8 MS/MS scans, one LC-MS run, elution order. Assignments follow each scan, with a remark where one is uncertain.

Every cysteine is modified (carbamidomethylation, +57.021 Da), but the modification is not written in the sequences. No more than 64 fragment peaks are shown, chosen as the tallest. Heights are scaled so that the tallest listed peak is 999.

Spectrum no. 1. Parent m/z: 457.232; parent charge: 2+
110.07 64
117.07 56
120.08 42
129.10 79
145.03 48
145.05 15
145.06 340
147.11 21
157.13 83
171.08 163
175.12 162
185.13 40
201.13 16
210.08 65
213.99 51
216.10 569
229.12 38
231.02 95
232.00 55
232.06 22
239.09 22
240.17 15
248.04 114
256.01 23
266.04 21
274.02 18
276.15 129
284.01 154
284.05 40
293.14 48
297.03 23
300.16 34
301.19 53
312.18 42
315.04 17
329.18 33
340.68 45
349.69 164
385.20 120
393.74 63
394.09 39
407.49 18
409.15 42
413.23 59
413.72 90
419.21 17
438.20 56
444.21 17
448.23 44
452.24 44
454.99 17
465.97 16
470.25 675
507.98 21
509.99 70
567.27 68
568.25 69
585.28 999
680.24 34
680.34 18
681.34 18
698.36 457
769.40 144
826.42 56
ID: SGALDGTHR
Estimated confidence: secure
Explained peaks:
110.07 64 immonium H
117.07 56 a2+
120.08 42 unknown
129.10 79 unknown
145.03 48 unknown
145.05 15 unknown
145.06 340 b2+
147.11 21 unknown
157.13 83 int(AL-CO)
171.08 163 unknown
175.12 162 y1+
185.13 40 int(AL)
201.13 16 int(LD-CO)
210.08 65 unknown
213.99 51 unknown
216.10 569 b3+
229.12 38 int(LD)
231.02 95 unknown
232.00 55 unknown
232.06 22 unknown
239.09 22 unknown
240.17 15 unknown
248.04 114 unknown
256.01 23 unknown
266.04 21 unknown
274.02 18 unknown
276.15 129 unknown
284.01 154 unknown
284.05 40 unknown
293.14 48 y5++
297.03 23 unknown
300.16 34 int(ALD)
301.19 53 a4+
312.18 42 y2+
315.04 17 unknown
329.18 33 b4+
340.68 45 y6-H2O++
349.69 164 y6++
385.20 120 y7++
393.74 63 unknown
394.09 39 unknown
407.49 18 unknown
409.15 42 unknown
413.23 59 y3+
413.72 90 y8++
419.21 17 unknown
438.20 56 unknown
444.21 17 b5+
448.23 44 p-H2O++
452.24 44 y4-H2O+
454.99 17 unknown
465.97 16 unknown
470.25 675 y4+
507.98 21 unknown
509.99 70 unknown
567.27 68 y5-H2O+
568.25 69 y5-NH3+
585.28 999 y5+
680.24 34 unknown
680.34 18 unknown
681.34 18 unknown
698.36 457 y6+
769.40 144 y7+
826.42 56 y8+

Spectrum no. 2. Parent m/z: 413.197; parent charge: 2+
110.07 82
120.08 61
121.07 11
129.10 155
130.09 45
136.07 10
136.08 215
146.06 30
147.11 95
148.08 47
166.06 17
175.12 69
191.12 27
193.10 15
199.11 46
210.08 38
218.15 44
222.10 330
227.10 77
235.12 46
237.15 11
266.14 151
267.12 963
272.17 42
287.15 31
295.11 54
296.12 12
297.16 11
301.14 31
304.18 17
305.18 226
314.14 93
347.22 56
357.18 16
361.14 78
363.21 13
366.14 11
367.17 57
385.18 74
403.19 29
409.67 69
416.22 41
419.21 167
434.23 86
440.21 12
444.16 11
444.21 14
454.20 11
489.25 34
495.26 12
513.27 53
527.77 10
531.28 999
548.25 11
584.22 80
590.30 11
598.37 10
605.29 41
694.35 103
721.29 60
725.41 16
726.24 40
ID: MYPESAK
Estimated confidence: secure
Explained peaks:
110.07 82 unknown
120.08 61 unknown
121.07 11 unknown
129.10 155 y1-H2O+
130.09 45 y1-NH3+
136.07 10 unknown
136.08 215 immonium Y
146.06 30 unknown
147.11 95 y1+
148.08 47 unknown
166.06 17 unknown
175.12 69 unknown
191.12 27 unknown
193.10 15 unknown
199.11 46 int(PE-CO)
210.08 38 unknown
218.15 44 y2+
222.10 330 unknown
227.10 77 int(PE)
235.12 46 unknown
237.15 11 unknown
266.14 151 y5++
267.12 963 a2+
272.17 42 unknown
287.15 31 unknown
295.11 54 b2+
296.12 12 int(PES-H2O)
297.16 11 unknown
301.14 31 unknown
304.18 17 unknown
305.18 226 y3+
314.14 93 int(PES)
347.22 56 unknown
357.18 16 unknown
361.14 78 unknown
363.21 13 unknown
366.14 11 unknown
367.17 57 unknown
385.18 74 int(PESA)
403.19 29 unknown
409.67 69 unknown
416.22 41 y4-H2O+
419.21 167 unknown
434.23 86 y4+
440.21 12 unknown
444.16 11 unknown
444.21 14 unknown
454.20 11 unknown
489.25 34 unknown
495.26 12 unknown
513.27 53 y5-H2O+
527.77 10 unknown
531.28 999 y5+
548.25 11 unknown
584.22 80 unknown
590.30 11 unknown
598.37 10 unknown
605.29 41 unknown
694.35 103 y6+
721.29 60 unknown
725.41 16 unknown
726.24 40 unknown

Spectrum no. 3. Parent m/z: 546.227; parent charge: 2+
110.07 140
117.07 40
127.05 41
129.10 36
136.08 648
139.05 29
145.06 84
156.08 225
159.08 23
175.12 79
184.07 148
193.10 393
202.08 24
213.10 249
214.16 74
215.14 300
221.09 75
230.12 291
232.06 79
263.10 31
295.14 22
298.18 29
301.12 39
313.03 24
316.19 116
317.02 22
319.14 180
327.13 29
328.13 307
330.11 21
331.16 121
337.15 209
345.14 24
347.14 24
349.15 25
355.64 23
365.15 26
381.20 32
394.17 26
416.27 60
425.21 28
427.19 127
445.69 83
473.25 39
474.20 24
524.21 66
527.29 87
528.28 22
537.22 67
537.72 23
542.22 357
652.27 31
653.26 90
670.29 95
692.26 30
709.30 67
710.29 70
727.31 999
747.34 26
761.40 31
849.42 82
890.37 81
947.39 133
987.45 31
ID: GSGYGQDVDGH
Estimated confidence: secure
Explained peaks:
110.07 140 immonium H
117.07 40 a2+
127.05 41 b2-H2O+
129.10 36 unknown
136.08 648 immonium Y
139.05 29 unknown
145.06 84 b2+
156.08 225 y1+
159.08 23 unknown
175.12 79 unknown
184.07 148 b3-H2O+
193.10 393 int(GY-CO)
202.08 24 b3+
213.10 249 y2+
214.16 74 unknown
215.14 300 unknown
221.09 75 int(GY)
230.12 291 unknown
232.06 79 unknown
263.10 31 unknown
295.14 22 unknown
298.18 29 unknown
301.12 39 int(GQD)
313.03 24 unknown
316.19 116 unknown
317.02 22 unknown
319.14 180 unknown
327.13 29 y6-NH3++
328.13 307 y3+
330.11 21 unknown
331.16 121 unknown
337.15 209 a4+
345.14 24 unknown
347.14 24 b4-H2O+
349.15 25 int(YGQ)
355.64 23 y7-NH3++
365.15 26 b4+
381.20 32 unknown
394.17 26 unknown
416.27 60 unknown
425.21 28 unknown
427.19 127 y4+
445.69 83 y8++
473.25 39 unknown
474.20 24 y9++
524.21 66 y5-H2O+
527.29 87 unknown
528.28 22 unknown
537.22 67 p-H2O++
537.72 23 p-NH3++
542.22 357 y5+
652.27 31 y6-H2O+
653.26 90 y6-NH3+
670.29 95 y6+
692.26 30 unknown
709.30 67 y7-H2O+
710.29 70 y7-NH3+
727.31 999 y7+
747.34 26 unknown
761.40 31 unknown
849.42 82 unknown
890.37 81 y8+
947.39 133 y9+
987.45 31 unknown

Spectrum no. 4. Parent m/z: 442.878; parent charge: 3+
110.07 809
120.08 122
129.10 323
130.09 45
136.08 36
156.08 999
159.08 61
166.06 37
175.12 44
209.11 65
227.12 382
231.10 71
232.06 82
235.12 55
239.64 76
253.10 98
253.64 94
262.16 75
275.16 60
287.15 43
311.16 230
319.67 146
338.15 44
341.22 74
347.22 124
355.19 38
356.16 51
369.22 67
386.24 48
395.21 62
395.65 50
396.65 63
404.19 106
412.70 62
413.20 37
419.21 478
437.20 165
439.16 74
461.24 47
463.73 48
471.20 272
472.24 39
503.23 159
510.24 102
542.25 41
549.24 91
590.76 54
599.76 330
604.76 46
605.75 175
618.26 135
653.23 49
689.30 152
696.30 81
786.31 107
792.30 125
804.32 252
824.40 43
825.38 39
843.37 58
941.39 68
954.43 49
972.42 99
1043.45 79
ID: KTGVHDADFEAH
Estimated confidence: secure
Explained peaks:
110.07 809 immonium H
120.08 122 immonium F
129.10 323 unknown
130.09 45 unknown
136.08 36 unknown
156.08 999 y1+
159.08 61 int(TG)
166.06 37 unknown
175.12 44 unknown
209.11 65 y2-H2O+
227.12 382 y2+
231.10 71 unknown
232.06 82 unknown
235.12 55 unknown
239.64 76 unknown
253.10 98 int(HD)
253.64 94 b5-NH3++
262.16 75 b5++
275.16 60 unknown
287.15 43 unknown
311.16 230 b6-NH3++
319.67 146 b6++
338.15 44 y3-H2O+
341.22 74 unknown
347.22 124 unknown
355.19 38 b7++
356.16 51 y3+
369.22 67 b4-NH3+
386.24 48 b4+
395.21 62 int(TGVH)
395.65 50 unknown
396.65 63 unknown
404.19 106 b8-NH3++
412.70 62 unknown
413.20 37 unknown
419.21 478 unknown
437.20 165 p-NH3+++
439.16 74 int(HDAD)
461.24 47 unknown
463.73 48 unknown
471.20 272 y8++
472.24 39 unknown
503.23 159 y4+
510.24 102 unknown
542.25 41 b10-NH3++
549.24 91 y10++
590.76 54 y11-H2O++
599.76 330 y11++
604.76 46 unknown
605.75 175 unknown
618.26 135 y5+
653.23 49 unknown
689.30 152 y6+
696.30 81 unknown
786.31 107 y7-H2O+
792.30 125 unknown
804.32 252 y7+
824.40 43 b8+
825.38 39 unknown
843.37 58 unknown
941.39 68 unknown
954.43 49 unknown
972.42 99 unknown
1043.45 79 unknown

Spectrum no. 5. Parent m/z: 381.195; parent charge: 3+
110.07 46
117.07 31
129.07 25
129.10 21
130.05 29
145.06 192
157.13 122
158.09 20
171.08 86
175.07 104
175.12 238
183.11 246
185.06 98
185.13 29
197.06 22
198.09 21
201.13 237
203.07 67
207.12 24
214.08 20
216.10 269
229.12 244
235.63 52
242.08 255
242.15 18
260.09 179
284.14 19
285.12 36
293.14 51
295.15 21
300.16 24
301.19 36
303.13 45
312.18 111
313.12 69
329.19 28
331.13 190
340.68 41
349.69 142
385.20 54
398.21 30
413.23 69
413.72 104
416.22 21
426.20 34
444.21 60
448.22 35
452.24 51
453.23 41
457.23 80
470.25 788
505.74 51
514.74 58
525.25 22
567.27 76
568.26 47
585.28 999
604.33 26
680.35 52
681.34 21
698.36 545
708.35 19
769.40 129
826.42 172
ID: LDSGALDGTHR
Estimated confidence: secure
Explained peaks:
110.07 46 immonium H
117.07 31 int(SG-CO)
129.07 25 int(GA)
129.10 21 unknown
130.05 29 unknown
145.06 192 int(SG)
157.13 122 int(AL-CO)
158.09 20 y1-NH3+
171.08 86 unknown
175.07 104 int(DS-CO)
175.12 238 y1+
183.11 246 unknown
185.06 98 int(DS-H2O)
185.13 29 int(AL)
197.06 22 unknown
198.09 21 int(SGA-H2O)
201.13 237 a2+
203.07 67 int(DS)
207.12 24 y3++
214.08 20 unknown
216.10 269 int(SGA)
229.12 244 b2+
235.63 52 y4++
242.08 255 int(DSG-H2O)
242.15 18 int(GAL)
260.09 179 int(DSG)
284.14 19 y5-H2O++
285.12 36 unknown
293.14 51 y5++
295.15 21 y2-NH3+
300.16 24 int(ALD)
301.19 36 unknown
303.13 45 unknown
312.18 111 y2+
313.12 69 unknown
329.19 28 int(SGAL)
331.13 190 int(DSGA)
340.68 41 y6-H2O++
349.69 142 y6++
385.20 54 y7++
398.21 30 unknown
413.23 69 y3+
413.72 104 y8++
416.22 21 a5+
426.20 34 b5-H2O+
444.21 60 b5+
448.22 35 y9-H2O++
452.24 51 y4-H2O+
453.23 41 y4-NH3+
457.23 80 y9++
470.25 788 y4+
505.74 51 y10-H2O++
514.74 58 y10++
525.25 22 unknown
567.27 76 y5-H2O+
568.26 47 unknown
585.28 999 y5+
604.33 26 unknown
680.35 52 y6-H2O+
681.34 21 y6-NH3+
698.36 545 y6+
708.35 19 unknown
769.40 129 y7+
826.42 172 y8+

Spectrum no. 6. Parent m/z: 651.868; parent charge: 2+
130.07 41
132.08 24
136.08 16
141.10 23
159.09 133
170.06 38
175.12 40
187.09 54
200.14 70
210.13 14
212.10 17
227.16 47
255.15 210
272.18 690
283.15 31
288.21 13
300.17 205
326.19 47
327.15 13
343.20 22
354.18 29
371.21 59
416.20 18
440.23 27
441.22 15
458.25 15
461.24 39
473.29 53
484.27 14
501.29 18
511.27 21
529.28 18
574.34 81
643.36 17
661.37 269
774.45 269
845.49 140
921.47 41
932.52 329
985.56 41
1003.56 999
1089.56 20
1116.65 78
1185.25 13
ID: WIASALSTGQIR
Estimated confidence: secure
Explained peaks:
130.07 41 unknown
132.08 24 unknown
136.08 16 unknown
141.10 23 unknown
159.09 133 immonium W
170.06 38 unknown
175.12 40 y1+
187.09 54 unknown
200.14 70 unknown
210.13 14 unknown
212.10 17 unknown
227.16 47 unknown
255.15 210 unknown
272.18 690 a2+
283.15 31 unknown
288.21 13 y2+
300.17 205 b2+
326.19 47 unknown
327.15 13 unknown
343.20 22 int(IASA)
354.18 29 unknown
371.21 59 b3+
416.20 18 unknown
440.23 27 b4-H2O+
441.22 15 unknown
458.25 15 b4+
461.24 39 unknown
473.29 53 y4+
484.27 14 unknown
501.29 18 a5+
511.27 21 b5-H2O+
529.28 18 b5+
574.34 81 y5+
643.36 17 p-NH3++
661.37 269 y6+
774.45 269 y7+
845.49 140 y8+
921.47 41 unknown
932.52 329 y9+
985.56 41 y10-H2O+
1003.56 999 y10+
1089.56 20 unknown
1116.65 78 y11+
1185.25 13 unknown

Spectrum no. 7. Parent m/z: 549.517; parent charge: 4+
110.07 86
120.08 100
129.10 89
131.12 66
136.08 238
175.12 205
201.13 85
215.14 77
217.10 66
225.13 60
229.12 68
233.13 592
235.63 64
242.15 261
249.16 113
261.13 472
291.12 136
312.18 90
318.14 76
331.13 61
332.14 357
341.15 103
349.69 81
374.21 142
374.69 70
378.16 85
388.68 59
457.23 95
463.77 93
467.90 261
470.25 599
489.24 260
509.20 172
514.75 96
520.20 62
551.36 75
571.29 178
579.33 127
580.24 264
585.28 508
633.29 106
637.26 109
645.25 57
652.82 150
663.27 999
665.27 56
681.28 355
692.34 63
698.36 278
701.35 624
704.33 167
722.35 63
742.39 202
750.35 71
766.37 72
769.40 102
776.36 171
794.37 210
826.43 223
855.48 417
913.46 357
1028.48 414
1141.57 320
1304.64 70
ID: HHSM[Oxidation]ATLPYLDSGALDGTHR
Estimated confidence: favoured
Other contenders: HH[Oxidation]SMATLPYLDSGALDGTHR [outside chance]; H[Oxidation]HSMATLPYLDSGALDGTHR [outside chance]
Explained peaks (best match):
110.07 86 immonium H
120.08 100 unknown
129.10 89 unknown
131.12 66 unknown
136.08 238 immonium Y
175.12 205 y1+
201.13 85 int(LD-CO)
215.14 77 int(TL)
217.10 66 unknown
225.13 60 unknown
229.12 68 int(LD)
233.13 592 int(PY-CO)
235.63 64 y4++
242.15 261 int(GAL)
249.16 113 unknown
261.13 472 int(PY)
291.12 136 unknown
312.18 90 y2+
318.14 76 unknown
331.13 61 int(DSGA)
332.14 357 b6-H2O++
341.15 103 b6++
349.69 81 y6++
374.21 142 int(LPY)
374.69 70 unknown
378.16 85 unknown
388.68 59 b7-H2O++
457.23 95 y9++
463.77 93 unknown
467.90 261 y13+++
470.25 599 y4+
489.24 260 int(PYLD)
509.20 172 b4+
514.75 96 y10++
520.20 62 unknown
551.36 75 unknown
571.29 178 y11++
579.33 127 unknown
580.24 264 b5+
585.28 508 y5+
633.29 106 int(PYLDSG)
637.26 109 unknown
645.25 57 unknown
652.82 150 y12++
663.27 999 b6-H2O+
665.27 56 unknown
681.28 355 b6+
692.34 63 y13-H2O++
698.36 278 y6+
701.35 624 y13++
704.33 167 unknown
722.35 63 unknown
742.39 202 unknown
750.35 71 unknown
766.37 72 a7+
769.40 102 y7+
776.36 171 b7-H2O+
794.37 210 b7+
826.43 223 y8+
855.48 417 unknown
913.46 357 y9+
1028.48 414 y10+
1141.57 320 y11+
1304.64 70 y12+

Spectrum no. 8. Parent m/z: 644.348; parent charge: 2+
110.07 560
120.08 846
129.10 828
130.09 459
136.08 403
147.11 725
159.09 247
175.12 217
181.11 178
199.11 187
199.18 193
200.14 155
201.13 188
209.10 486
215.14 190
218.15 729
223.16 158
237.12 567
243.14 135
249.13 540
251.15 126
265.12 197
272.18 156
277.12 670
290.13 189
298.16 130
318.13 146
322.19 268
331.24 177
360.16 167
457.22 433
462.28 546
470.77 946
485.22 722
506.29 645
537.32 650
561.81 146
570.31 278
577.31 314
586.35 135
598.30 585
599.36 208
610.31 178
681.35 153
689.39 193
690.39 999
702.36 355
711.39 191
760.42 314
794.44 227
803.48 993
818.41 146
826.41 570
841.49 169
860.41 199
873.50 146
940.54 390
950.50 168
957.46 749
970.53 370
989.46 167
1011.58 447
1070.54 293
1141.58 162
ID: FEAHIIDMLAK
Estimated confidence: secure
Explained peaks:
110.07 560 immonium H
120.08 846 immonium F
129.10 828 y1-H2O+
130.09 459 y1-NH3+
136.08 403 unknown
147.11 725 y1+
159.09 247 unknown
175.12 217 unknown
181.11 178 int(AH-CO)
199.11 187 unknown
199.18 193 unknown
200.14 155 y2-H2O+
201.13 188 y2-NH3+
209.10 486 int(AH)
215.14 190 unknown
218.15 729 y2+
223.16 158 int(HI-CO)
237.12 567 unknown
243.14 135 unknown
249.13 540 a2+
251.15 126 int(HI)
265.12 197 unknown
272.18 156 unknown
277.12 670 b2+
290.13 189 unknown
298.16 130 unknown
318.13 146 unknown
322.19 268 int(AHI)
331.24 177 y3+
360.16 167 int(IDM)
457.22 433 a4+
462.28 546 y4+
470.77 946 y8++
485.22 722 b4+
506.29 645 y9++
537.32 650 unknown
561.81 146 y10-H2O++
570.31 278 a5+
577.31 314 y5+
586.35 135 unknown
598.30 585 b5+
599.36 208 unknown
610.31 178 unknown
681.35 153 unknown
689.39 193 unknown
690.39 999 y6+
702.36 355 unknown
711.39 191 b6+
760.42 314 unknown
794.44 227 unknown
803.48 993 y7+
818.41 146 unknown
826.41 570 b7+
841.49 169 unknown
860.41 199 unknown
873.50 146 unknown
940.54 390 y8+
950.50 168 unknown
957.46 749 b8+
970.53 370 unknown
989.46 167 unknown
1011.58 447 y9+
1070.54 293 b9+
1141.58 162 b10+

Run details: Taxon: Homo sapiens. Precursor fragmentation: HCD.